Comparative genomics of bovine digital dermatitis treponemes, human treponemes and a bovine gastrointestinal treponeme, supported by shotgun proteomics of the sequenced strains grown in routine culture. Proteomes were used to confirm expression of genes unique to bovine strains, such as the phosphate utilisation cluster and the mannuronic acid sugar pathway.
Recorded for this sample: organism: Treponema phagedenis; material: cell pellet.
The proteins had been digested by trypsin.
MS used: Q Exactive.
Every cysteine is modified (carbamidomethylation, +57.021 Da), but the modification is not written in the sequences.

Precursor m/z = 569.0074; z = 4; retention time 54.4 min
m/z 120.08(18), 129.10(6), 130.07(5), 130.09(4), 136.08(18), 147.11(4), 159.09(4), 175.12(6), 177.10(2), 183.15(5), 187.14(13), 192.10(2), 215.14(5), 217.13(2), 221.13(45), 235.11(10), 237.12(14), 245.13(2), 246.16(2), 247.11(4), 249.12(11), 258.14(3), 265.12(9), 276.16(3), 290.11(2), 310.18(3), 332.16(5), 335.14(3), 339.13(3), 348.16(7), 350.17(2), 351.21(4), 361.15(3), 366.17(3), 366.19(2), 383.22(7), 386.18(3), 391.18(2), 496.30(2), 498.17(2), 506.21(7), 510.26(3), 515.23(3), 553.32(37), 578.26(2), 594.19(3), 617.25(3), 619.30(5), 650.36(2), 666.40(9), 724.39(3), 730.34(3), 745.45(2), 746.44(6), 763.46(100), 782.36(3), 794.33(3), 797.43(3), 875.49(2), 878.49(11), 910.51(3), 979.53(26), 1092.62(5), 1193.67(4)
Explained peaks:
147.11: y1 +K
276.16: y2 +E
391.18: y3 +D
506.21: y4 +D
619.30: y5 +I
782.36: y6 +Y
249.12: b2 +TF
386.18: b3 +H
515.23: b4 +E
129.10: y1-H2O
130.09: y1-NH3
258.14: y2-H2O
130.07: y2-NH3++
221.13: a2
120.08: imm(F)
136.08: imm(Y)
159.09: imm(W)
Suggested sequence: TFHESSDKPFWEYIDDEK - 0.99
PTMs: none
Mass error: +2.0 ppm
Share of listed intensity explained: 29%
Backbone bonds with an ion: 9 of 17
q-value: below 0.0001